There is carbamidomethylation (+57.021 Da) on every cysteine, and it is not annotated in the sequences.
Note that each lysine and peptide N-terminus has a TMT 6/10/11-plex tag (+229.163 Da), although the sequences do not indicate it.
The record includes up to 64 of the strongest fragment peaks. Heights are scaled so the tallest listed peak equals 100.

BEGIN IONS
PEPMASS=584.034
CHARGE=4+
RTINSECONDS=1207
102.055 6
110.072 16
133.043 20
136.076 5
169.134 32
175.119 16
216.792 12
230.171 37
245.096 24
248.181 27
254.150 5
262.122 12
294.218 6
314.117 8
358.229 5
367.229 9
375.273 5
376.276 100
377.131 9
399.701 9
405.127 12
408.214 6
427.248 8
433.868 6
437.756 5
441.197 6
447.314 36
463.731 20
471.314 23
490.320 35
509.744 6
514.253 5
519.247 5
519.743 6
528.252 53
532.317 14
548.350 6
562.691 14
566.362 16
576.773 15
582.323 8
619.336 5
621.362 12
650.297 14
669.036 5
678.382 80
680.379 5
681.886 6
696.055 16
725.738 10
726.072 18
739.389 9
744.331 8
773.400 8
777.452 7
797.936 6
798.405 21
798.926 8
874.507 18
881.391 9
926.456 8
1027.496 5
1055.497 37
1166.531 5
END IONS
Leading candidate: HSQTDQEPM(+15.99)CPVGMNK
Confidence: 0.99
Close rivals: none
Modifications: oxidation on M9
Elemental formula: C90[13C]8H159N25[15N]2O32S3
Matched intensity: 59%
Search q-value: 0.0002
From protein: Collagen type IV alpha 2 chain (Col4a2, F1M6Q3)
Residues: 1490-1505
Protein's organism: Rattus norvegicus
Fragment matches:
ion	m/z
y1	376.276
y4	678.382
b7^2	528.252
b7	1055.497
whole tag	230.171
y2	490.320
PM(+15.99) internal	245.096
b5	798.405
imm C(cam)	133.043
b6^2	463.731
y6	874.507
imm H	110.072
b8^2	576.773
b9^2	650.297
y3	621.362
PM(+15.99)C internal	405.127
b5^2	399.701
b1	367.229
b6	926.456
b3	582.323
y5	777.452
b7-NH3^2	519.743
imm E	102.055
b7-H2O^2	519.247
PVG internal	254.150
y6^2	437.756
a7	1027.496

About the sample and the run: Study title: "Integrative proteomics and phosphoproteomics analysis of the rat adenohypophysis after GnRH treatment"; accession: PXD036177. Taxonomy: Rattus norvegicus. Proteins were proteolysed with trypsin. MS/MS on Q Exactive HF, fragmentation by HCD.